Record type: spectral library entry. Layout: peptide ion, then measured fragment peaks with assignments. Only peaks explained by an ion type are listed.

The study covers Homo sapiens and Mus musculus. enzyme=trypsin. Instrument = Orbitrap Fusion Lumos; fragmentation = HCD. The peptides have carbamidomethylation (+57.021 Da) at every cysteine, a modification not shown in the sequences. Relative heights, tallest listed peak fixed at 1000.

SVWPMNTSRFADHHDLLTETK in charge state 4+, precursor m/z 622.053
147.113[116] "y1"
159.092[829] "imm. W"
159.113[604] "a2"
187.108[123] "b2"
248.161[257] "y2"
478.757[165] "y8^2"
547.286[312] "y9^2"
704.419[79] "y6"
705.010[1000] "y18^3"
767.036[283] "y19^3"
767.370[441] "y19^3+i"
819.445[160] "y7"
942.964[103] "y16^2"
956.503[85] "y8"
1008.482[93] "y17^2"
1057.009[93] "y18^2"
1057.510[134] "y18^2+i"
Certainty: very strong

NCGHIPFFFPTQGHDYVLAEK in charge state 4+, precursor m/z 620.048
147.113[88] "y1"
195.088[62] "int GH"
217.134[97] "int PF-28"
245.129[70] "int PF"
258.145[58] "y2-18"
275.081[39] "b2"
276.156[62] "y2"
308.172[60] "int GHI"
331.640[34] "b6-17^2"
347.193[104] "y3"
355.119[35] "int CGH"
392.197[50] "int PFF"
441.167[62] "a4"
453.231[133] "y12^3"
460.278[77] "y4"
469.162[220] "b4"
487.222[47] "b8^2"
554.251[78] "a5"
565.220[64] "b5-17"
571.780[42] "y10-17^2"
580.292[76] "y10^2"
582.246[319] "b5"
621.809[33] "y11-18^2"
630.816[163] "y11^2"
632.650[53] "y16^3"
679.342[1000] "y12^2"
722.408[50] "y6"
752.877[256] "y13^2"
809.341[55] "b7-17"
826.370[218] "b7"
837.436[71] "y7"
945.442[38] "a8"
948.470[104] "y16^2"
956.411[51] "b8-17"
973.435[274] "b8"
1031.516[158] "y9"
1120.502[39] "b9"
1142.549[35] "y10-17"
1159.570[41] "y10"
1260.620[43] "y11"
1357.674[99] "y12"
Certainty: very strong

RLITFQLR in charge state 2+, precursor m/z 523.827
157.108[142] "y1-18"
158.093[122] "y1-17"
175.119[415] "y1"
253.166[55] "b2-17"
271.177[108] "y2-17"
484.324[68] "b4"
514.821[64] "prec-18^2"
515.315[1000] "prec-17^2"
631.393[134] "b5"
664.378[167] "y5"
759.451[300] "b6"
777.460[228] "y6"
844.539[213] "a7"
872.533[204] "b7"
890.543[358] "y7"
Certainty: very strong

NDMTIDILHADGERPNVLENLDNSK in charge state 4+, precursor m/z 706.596
147.113[64] "y1"
202.083[315] "a2"
212.067[88] "b2-18"
213.051[52] "b2-17"
230.078[679] "b2"
233.096[58] "int MT"
234.145[90] "y2"
330.167[142] "int TID"
342.203[63] "int IDI"
344.092[71] "b3-17"
348.189[192] "y3"
361.119[255] "b3"
443.251[92] "int TIDI"
444.156[68] "b4-18"
445.140[74] "b4-17"
461.208[84] "int DMTI"
462.167[71] "b4"
463.216[72] "y4"
636.647[329] "y17^3"
674.340[138] "y18^3"
690.343[75] "y6"
702.344[63] "prec-17^4"
702.593[75] "prec-17^4+i"
712.036[150] "y19^3"
750.379[579] "y20^3"
788.074[589] "y21^3"
792.904[243] "y14^2"
819.388[70] "y7"
821.756[1000] "y22^3"
850.418[254] "y15^2"
865.436[634] "y23^3"
885.937[632] "y16^2"
903.778[169] "y24^3"
904.113[311] "y24^3+i"
945.467[55] "y17-18^2"
945.958[91] "y17-17^2"
954.466[785] "y17^2"
1011.008[389] "y18^2"
1058.538[63] "y19-18^2"
1067.548[112] "y19^2"
1125.063[313] "y20^2"
1181.599[91] "y21^2"
Certainty: very strong